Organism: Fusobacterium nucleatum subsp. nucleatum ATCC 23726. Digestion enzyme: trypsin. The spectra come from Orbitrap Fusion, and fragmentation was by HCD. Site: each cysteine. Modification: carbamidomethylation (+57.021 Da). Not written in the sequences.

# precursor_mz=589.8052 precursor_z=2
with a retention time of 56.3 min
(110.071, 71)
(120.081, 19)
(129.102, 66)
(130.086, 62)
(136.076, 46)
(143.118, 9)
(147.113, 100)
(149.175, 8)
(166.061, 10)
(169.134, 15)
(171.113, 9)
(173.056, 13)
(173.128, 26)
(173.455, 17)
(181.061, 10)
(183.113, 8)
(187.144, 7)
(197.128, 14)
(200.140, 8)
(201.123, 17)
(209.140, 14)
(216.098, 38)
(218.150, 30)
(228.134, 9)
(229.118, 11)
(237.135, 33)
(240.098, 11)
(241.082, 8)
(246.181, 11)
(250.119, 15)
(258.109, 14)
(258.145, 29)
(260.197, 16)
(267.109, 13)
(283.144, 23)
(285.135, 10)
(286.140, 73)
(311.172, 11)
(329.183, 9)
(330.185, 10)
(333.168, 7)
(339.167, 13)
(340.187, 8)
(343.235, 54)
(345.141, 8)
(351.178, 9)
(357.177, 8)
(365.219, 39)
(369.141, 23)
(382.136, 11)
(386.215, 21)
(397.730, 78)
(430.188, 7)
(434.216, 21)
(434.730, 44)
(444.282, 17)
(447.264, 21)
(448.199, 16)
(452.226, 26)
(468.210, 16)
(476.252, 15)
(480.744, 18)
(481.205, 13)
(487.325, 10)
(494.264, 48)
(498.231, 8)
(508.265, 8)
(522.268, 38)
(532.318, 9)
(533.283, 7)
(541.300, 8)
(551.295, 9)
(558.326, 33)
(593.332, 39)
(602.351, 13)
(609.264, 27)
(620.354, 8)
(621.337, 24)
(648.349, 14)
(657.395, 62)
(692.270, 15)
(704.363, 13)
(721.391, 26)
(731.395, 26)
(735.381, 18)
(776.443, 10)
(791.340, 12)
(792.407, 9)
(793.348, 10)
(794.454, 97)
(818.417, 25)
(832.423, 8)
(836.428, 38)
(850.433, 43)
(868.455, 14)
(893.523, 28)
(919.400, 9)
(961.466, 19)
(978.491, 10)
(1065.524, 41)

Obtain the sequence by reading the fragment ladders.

Precursor m/z 589.8052 at 2+ works out to 1177.596 Da neutral mass.

The y series goes from the C-terminus, and its starting value is water plus a proton (19.018):
y1 147.113: +128.095 = K
y2 218.150: +71.037 = A
y3 365.219: +147.069 = F
y4 494.264: +129.045 = E
y5 593.332: +99.068 = V
y6 721.391: +128.059 = Q
y7 850.433: +129.042 = E
y8 978.491: +128.058 = Q
y9 1065.524: +87.033 = S
End of the y ladder to MH+: 113.08 = L/I

b-ion series, N-terminus onward, starting at 1.007 (a proton):
b2 201.123: +200.116 = a gap consistent with L/I + S, or T + V
b3 329.183: +128.060 = Q
b ion 961.466: +632.283 = a stretch of undetermined residues
From the last b ion to the whole peptide (MH+ - H2O): 199.13 = a gap consistent with A + K

The matched sequence, ISQEQVEFAK, has a theoretical mass of 1177.598 Da. Telling L from I takes more than these masses.

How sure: 99%
Assignments: 147.11 y1 | 218.15 y2 | 365.22 y3 | 494.26 y4 | 593.33 y5 | 721.39 y6 | 850.43 y7 | 978.49 y8 | 1065.52 y9 | 201.12 b2 | 329.18 b3 | 961.47 b8 | 129.10 y1-H2O | 130.09 y1-NH3 | 200.14 y2-H2O | 476.25 y4-H2O | 704.36 y6-NH3 | 832.42 y7-H2O | 480.74 y8-H2O++ | 183.11 b2-H2O | 311.17 b3-H2O | 173.13 a2 | 339.17 int(EQV-H2O) | 345.14 int(SQE) | 357.18 int(EQV) | 120.08 Imm-F
Probable second peptide in the scan: DGLVHVNTPVK (2+, m/z 589.83): 173.06 b2 | 246.18 y2 | 286.14 b3 | 343.24 y3 | 444.28 y4 | 522.27 b5 | 558.33 y5 | 621.34 b6 | 657.40 y6 | 735.38 b7 | 794.45 y7 | 836.43 b8 | 893.52 y8